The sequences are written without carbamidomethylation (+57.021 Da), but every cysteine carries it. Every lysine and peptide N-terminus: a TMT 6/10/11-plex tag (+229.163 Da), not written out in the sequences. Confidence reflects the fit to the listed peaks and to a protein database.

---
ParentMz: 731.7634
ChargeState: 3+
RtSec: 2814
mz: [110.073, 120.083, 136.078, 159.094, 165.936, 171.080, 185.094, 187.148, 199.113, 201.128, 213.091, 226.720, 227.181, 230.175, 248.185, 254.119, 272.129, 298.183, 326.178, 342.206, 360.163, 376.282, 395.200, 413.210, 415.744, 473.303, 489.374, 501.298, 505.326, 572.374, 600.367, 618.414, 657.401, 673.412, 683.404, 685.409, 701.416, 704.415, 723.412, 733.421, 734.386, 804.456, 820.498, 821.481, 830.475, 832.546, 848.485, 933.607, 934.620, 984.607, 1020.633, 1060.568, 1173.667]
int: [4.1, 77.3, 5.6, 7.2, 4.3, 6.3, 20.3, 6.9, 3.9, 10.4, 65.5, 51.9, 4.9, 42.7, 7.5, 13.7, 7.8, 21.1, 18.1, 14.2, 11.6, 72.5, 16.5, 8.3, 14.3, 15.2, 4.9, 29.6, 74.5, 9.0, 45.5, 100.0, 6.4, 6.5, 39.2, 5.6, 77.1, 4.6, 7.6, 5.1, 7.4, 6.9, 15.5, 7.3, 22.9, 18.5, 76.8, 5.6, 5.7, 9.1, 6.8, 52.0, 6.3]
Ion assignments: y1 = 376.282; y2 = 505.326; y3 = 618.414; y5 = 832.546; y6 = 933.607; y7 = 1020.633; y10^2 = 673.412; b3 = 501.298; b4 = 600.367; b5 = 701.416; b6 = 848.485; b8 = 1060.568; b9 = 1173.667; b5-H2O = 683.404; b6-H2O = 830.475; a3 = 473.303; a4 = 572.374; a6 = 820.498; int PD-CO = 185.094; int VT = 201.128; int PD = 213.091; int IL = 227.181; int PDI = 326.178; int FPD = 360.163; int PDIS = 413.210; immonium F = 120.083; intact tag = 230.175; y6 isotope = 934.620
Likeliest peptide: DGVVTFPDISTTILEK
Assignment confidence: 99%
Lower-ranked matches: none close
Mods: only the fixed ones
Molecular formula: C94[13C]8H167N19[15N]2O31
Calculated mass: 2192.2346 Da
Mass error: +15.4 ppm
Intensity explained: 79%
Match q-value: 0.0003
Source protein: Elongin-C (MNC17.5, Q9FIG0)
Protein positions: 43-58
Species: Arabidopsis thaliana
Order not shown by the fragments: D1-V3, P7-D8, T12-I13

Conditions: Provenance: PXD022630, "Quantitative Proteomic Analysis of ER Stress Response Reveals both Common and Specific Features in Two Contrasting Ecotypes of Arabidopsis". The specimen is from Arabidopsis thaliana. Sample details: material: whole seedlings. Digestion of the proteins employed trypsin. Mass spectrometer Q Exactive, fragmentation HCD.